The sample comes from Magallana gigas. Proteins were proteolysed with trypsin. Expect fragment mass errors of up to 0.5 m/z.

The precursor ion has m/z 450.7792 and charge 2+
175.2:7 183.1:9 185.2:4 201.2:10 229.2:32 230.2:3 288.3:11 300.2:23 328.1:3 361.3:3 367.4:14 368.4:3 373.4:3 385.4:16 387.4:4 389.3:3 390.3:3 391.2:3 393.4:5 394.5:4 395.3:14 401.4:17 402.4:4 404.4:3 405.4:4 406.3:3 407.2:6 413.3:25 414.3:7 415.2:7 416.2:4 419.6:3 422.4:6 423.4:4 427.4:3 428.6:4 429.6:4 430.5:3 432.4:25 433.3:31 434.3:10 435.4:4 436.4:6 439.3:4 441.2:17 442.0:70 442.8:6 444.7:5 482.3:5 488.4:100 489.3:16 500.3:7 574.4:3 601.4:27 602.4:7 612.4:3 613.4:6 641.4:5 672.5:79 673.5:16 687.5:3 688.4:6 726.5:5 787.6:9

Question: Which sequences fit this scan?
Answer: LDALSLLR (prob. 99%)

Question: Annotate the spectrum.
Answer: y1+ 175.2, a2+ 201.2, b2+ 229.2, y2+ 288.3, b3+ 300.2, y7-H2O++ or a4+ 385.4, b4-H2O+ 395.3, y3+ 401.4, y3+ iso1 402.4, b4+ 413.3, b4+ iso1 414.3, precursor-H2O++ 442.0, b5-H2O+ 482.3, y4+ 488.4, y4+ iso1 489.3, b5+ 500.3, y5+ 601.4, y5+ iso1 602.4, b6+ 613.4, y6+ 672.5, y6+ iso1 673.5, b7+ 726.5, y7+ 787.6

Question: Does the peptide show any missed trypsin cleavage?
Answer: No.